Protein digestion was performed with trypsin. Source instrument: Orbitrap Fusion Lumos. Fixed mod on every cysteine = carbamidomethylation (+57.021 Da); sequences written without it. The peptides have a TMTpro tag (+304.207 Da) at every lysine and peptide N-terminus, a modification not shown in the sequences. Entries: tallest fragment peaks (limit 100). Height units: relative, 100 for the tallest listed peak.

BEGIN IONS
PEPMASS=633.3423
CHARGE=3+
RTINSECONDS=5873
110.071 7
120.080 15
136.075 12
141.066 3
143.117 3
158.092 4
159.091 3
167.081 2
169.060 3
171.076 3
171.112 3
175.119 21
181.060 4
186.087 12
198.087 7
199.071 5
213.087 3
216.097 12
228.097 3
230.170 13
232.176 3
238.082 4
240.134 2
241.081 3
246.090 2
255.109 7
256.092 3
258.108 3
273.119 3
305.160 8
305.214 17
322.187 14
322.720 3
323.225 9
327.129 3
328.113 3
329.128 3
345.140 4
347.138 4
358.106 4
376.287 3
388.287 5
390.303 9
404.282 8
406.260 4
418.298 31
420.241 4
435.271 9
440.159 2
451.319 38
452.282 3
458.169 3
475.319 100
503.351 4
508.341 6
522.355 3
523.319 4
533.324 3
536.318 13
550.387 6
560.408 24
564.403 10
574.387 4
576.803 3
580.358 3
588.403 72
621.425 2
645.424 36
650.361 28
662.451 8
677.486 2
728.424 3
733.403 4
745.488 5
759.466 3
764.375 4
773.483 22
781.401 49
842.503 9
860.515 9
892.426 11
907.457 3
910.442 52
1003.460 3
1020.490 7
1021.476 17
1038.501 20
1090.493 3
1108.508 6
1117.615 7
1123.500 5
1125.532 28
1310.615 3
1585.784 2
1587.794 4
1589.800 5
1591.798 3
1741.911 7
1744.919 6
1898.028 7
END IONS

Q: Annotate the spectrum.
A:
imm F	120.080
int GI-CO	143.117
y1-NH3	158.092
int GI	171.112
y1	175.119
int GQ	186.087
int QS-H2O	198.087
int QS	216.097
int MN	246.090
int GQS-H2O	255.109
int QE	258.108
int GQS	273.119
y2-NH3	305.160
whole tag	305.214
y2	322.187
int SQE-H2O	327.129
int MNT-H2O	329.128
int SQE	345.140
int MNT	347.138
a1	390.303
b1	418.298
y3	435.271
b2	475.319
y4	536.318
a3	560.408
b3	588.403
b4	645.424
y5	650.361
a5	745.488
y6-NH3	764.375
b5	773.483
y6	781.401
b6-H2O	842.503
b6	860.515
y7-H2O	892.426
y7	910.442
y8-H2O	1020.490
y8-NH3	1021.476
y8	1038.501
y9-NH3	1108.508
b8	1117.615
y9	1125.532
y11	1310.615

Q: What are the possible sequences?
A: LGIGQSQEMNTLFR
Chance of being right: 99%

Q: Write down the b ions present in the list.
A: b1, b2, b3, b4, b5, b6 and b8.

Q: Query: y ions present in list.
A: y1, y2, y3, y4, y5, y6, y7, y8, y9 and y11.